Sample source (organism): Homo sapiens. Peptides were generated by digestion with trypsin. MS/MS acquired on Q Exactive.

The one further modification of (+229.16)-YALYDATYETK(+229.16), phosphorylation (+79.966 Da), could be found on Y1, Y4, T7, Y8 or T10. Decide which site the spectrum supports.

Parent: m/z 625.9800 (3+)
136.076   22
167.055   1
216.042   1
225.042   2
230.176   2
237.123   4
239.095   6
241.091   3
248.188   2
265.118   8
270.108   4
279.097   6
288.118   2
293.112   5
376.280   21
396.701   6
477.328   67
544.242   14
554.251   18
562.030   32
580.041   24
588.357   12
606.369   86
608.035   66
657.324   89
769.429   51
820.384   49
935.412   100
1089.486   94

The modification is assigned to Y1: (+229.16)-Y(+79.97)ALYDATYETK(+229.16). b2 at 544.242 and b3 at 657.324: consistent with Y1, not with Y4. It is Y1, and not T7, that fits b3 at 657.324, b4 at 820.384 and b5 at 935.412. b3 at 657.324, y4 at 769.429 and b5 at 935.412 will fit Y1 but will not fit Y8.

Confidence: firm
Annotation: {"immonium Y": 136.076, "immonium Y(ph)": 216.042, "internal TY-CO": 237.123, "internal TY": 265.118, "internal DAT-H2O": 270.108, "internal YD": 279.097, "internal DAT": 288.118, "internal YE": 293.112, "y1": 376.280, "y2": 477.328, "b2": 544.242, "y3-H2O": 588.357, "y3": 606.369, "b3": 657.324, "y4": 769.429, "b4": 820.384, "b5": 935.412, "b7-H2O": 1089.486}